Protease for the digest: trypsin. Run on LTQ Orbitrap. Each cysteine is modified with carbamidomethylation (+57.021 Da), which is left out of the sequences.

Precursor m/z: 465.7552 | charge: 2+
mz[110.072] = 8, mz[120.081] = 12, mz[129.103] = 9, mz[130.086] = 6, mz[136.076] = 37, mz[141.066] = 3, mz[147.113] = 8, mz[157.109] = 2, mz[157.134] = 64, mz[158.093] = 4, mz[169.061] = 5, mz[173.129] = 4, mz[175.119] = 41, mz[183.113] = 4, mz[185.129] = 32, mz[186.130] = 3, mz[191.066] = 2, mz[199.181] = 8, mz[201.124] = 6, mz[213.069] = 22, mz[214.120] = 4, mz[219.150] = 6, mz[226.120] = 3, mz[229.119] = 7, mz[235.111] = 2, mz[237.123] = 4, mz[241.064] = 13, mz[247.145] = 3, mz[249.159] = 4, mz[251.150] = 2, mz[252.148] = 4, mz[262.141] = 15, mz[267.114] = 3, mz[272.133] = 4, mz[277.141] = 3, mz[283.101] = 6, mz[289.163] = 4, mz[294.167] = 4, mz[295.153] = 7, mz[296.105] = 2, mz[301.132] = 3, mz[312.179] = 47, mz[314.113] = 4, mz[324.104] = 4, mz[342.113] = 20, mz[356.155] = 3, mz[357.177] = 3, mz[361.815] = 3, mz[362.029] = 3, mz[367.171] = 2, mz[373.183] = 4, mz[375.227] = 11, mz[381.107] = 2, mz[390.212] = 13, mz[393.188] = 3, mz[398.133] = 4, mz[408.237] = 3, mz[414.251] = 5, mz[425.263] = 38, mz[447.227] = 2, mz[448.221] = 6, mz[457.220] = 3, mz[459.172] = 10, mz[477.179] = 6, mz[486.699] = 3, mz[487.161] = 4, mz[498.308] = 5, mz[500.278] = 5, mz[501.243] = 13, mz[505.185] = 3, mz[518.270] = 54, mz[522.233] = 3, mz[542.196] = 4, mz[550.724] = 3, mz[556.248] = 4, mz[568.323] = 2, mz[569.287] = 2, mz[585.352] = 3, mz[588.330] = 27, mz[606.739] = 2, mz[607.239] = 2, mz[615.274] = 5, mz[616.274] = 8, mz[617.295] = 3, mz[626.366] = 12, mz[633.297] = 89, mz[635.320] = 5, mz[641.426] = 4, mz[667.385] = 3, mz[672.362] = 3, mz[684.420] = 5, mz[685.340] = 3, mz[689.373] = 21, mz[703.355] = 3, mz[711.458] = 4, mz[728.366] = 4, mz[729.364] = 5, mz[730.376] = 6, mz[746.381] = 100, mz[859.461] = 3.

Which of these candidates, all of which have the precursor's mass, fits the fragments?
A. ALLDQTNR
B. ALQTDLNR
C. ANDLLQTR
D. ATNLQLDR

(A)
Count the b and y ions that match: 8 for A, 5 for B, 2 for C and 2 for D.

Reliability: firm
Fragment ions: {"157.11": "y1-H2O", "157.13": "a2", "158.09": "y1-NH3", "175.12": "y1", "185.13": "b2", "201.12": "internal LD-CO", "229.12": "internal LD", "272.13": "y2-NH3", "289.16": "y2", "357.18": "internal LDQ", "373.18": "y3-NH3", "390.21": "y3", "501.24": "y4-NH3", "518.27": "y4", "616.27": "y5-NH3", "633.30": "y5", "728.37": "y6-H2O", "746.38": "y6", "859.46": "y7"}